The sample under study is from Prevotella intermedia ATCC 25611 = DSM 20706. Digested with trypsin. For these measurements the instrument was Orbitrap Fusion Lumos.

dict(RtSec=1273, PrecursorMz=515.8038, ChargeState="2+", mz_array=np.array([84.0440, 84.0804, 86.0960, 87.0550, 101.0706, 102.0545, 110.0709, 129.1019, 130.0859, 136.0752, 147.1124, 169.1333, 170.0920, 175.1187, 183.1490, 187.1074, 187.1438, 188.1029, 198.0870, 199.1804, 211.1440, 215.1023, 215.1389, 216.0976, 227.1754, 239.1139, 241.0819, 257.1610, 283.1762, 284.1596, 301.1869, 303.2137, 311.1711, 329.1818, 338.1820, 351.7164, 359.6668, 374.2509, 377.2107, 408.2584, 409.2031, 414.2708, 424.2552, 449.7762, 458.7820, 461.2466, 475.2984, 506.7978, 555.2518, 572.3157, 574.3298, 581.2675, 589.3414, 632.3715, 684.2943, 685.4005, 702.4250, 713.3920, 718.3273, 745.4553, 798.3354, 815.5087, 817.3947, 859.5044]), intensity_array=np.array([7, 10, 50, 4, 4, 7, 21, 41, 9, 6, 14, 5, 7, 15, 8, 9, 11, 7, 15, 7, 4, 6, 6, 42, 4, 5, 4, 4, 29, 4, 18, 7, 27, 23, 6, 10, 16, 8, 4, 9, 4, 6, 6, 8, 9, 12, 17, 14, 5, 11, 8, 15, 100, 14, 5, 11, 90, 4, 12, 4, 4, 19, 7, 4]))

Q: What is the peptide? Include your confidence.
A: GGTLINTARK, firm

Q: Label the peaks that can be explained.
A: 147.11 (y1) | 303.21 (y2) | 374.25 (y3) | 475.30 (y4) | 589.34 (y5) | 702.43 (y6) | 351.72 (y6^2) | 815.51 (y7) | 408.26 (y7^2) | 458.78 (y8^2) | 216.10 (b3) | 329.18 (b4) | 129.10 (y1-H2O) | 130.09 (y1-NH3) | 572.32 (y5-NH3) | 685.40 (y6-NH3) | 449.78 (y8-H2O^2) | 198.09 (b3-H2O) | 311.17 (b4-H2O) | 424.26 (b5-H2O) | 87.06 (a2) | 188.10 (a3) | 301.19 (a4) | 506.80 (precursor-H2O^2) | 187.14 (int TL-CO) | 199.18 (int LI-CO) | 215.14 (int TL) | 227.18 (int LI) | 84.08 (imm K-NH3) | 86.10 (imm L/I)
Apparently also in the isolation window: HTSTQENIDTLKR, 3+, precursor 514.93. Ions: 175.12 (y1) | 239.11 (b2) | 555.25 (b5) | 632.37 (y5) | 684.29 (b6) | 745.46 (y6) | 798.34 (b7) | 859.50 (y7)